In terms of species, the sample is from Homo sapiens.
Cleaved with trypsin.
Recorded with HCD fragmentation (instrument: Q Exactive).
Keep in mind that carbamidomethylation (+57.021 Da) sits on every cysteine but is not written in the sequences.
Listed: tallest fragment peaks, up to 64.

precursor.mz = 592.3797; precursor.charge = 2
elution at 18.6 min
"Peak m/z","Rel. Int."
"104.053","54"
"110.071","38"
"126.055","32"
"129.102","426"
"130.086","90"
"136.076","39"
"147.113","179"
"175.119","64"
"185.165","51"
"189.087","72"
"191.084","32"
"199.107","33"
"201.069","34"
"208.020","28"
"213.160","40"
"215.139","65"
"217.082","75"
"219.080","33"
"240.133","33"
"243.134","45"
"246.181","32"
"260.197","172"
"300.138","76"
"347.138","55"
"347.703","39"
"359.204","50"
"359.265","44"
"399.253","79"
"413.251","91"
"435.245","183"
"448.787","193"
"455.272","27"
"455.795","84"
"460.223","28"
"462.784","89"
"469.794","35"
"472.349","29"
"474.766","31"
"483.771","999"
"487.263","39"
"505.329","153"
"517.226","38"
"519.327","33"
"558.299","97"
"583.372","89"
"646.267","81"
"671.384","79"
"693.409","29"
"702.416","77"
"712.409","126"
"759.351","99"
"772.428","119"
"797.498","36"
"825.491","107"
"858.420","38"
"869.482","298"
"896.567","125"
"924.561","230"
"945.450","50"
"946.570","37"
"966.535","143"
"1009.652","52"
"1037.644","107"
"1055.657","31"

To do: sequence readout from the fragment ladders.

Neutral precursor mass: 1182.745 Da, from m/z 592.3797 at charge 2+.

y ladder as read from the C-terminus, with water plus a proton (19.018) as the base:
y1 147.113: +128.095 = K
y2 260.197: +113.084 = L/I
y3 359.265: +99.068 = V
y4 472.349: +113.084 = L/I
MH+ - last y ion: 711.40 = a stretch that the mass alone does not identify

b ladder, starting at 1.007 for a proton, read from the N-terminus:
b(n) 455.272: +454.265 = a stretch that the mass alone does not identify
b(n) 583.372: +128.100 = K
b(n) 712.409: +129.037 = E
b(n) 825.491: +113.082 = L/I
b(n) 924.561: +99.070 = V
b(n) 1037.644: +113.083 = L/I
Spacing between the final b ion and MH+ minus water: 128.10 = K

These steps get as far as [gap 454.265]KELVLK, leaving the gaps open. Any L could be I.

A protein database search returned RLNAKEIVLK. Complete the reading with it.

- RLNA: calculated 454.265, observed 454.265
Whole peptide: calculated 1182.745 Da, measured 1182.745.

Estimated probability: 0.99
Matched peaks: 129.102 is y1-H2O | 924.561 is b8 | 147.113 is y1 | 260.197 is y2 | 712.409 is b6 | 896.567 is a8 | 1037.644 is b9 | 825.491 is b7 | 413.251 is b7(2+) | 130.086 is y1-NH3 | 583.372 is b5 | 462.784 is b8(2+) | 1009.652 is a9 | 359.265 is y3 | 347.703 is b6-H2O(2+) | 797.498 is a7 | 519.327 is b9(2+) | 472.349 is y4 | 455.272 is b4